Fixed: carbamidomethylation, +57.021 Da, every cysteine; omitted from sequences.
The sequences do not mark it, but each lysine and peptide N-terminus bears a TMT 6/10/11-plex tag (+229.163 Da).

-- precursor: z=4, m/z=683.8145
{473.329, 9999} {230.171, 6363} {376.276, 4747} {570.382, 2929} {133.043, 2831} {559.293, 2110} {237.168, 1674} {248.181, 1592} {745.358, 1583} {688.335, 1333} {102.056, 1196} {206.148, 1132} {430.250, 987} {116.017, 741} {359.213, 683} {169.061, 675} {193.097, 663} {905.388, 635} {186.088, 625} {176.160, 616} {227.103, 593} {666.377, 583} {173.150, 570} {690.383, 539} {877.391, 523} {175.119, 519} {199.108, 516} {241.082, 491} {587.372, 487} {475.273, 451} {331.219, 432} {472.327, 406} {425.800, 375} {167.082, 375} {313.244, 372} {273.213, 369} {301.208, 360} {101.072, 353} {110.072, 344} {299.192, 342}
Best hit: EAEEGCPEKES(+79.97)EEGCPK
Estimated confidence: 0.99
PTMs: phosphorylation on S11 | Calculated mass: 2731.2327 Da | Error: -1.4 ppm | Matched intensity: 71% | Bonds covered: 9 of 16 | From protein: 17S U2 SnRNP complex component HTATSF1 (HTATSF1, O43719) | Species: Homo sapiens | Precursor neutral mass: 2731.229 Da | Residues the ladder does not order: P7-E13, G14-C15
Assignments: E immonium at 102.056 | C(cam) immonium at 133.043 | internal PE-CO at 199.108 | internal PE at 227.103 | intact tag at 230.171 | y2++ at 237.168 | a1 at 331.219 | b1 at 359.213 | y1 at 376.276 | b2 at 430.250 | y2 at 473.329 | b3 at 559.293 | b4 at 688.335 | y4 at 690.383 | b5 at 745.358 | a6 at 877.391 | b6 at 905.388

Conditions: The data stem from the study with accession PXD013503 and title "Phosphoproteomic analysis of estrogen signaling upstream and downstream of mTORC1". Source species: Homo sapiens. Sample details: strain: MCF-7; material: cells; mixed conditions: estrogen; estrogen plus rapamycin. The spectra were recorded on Q Exactive.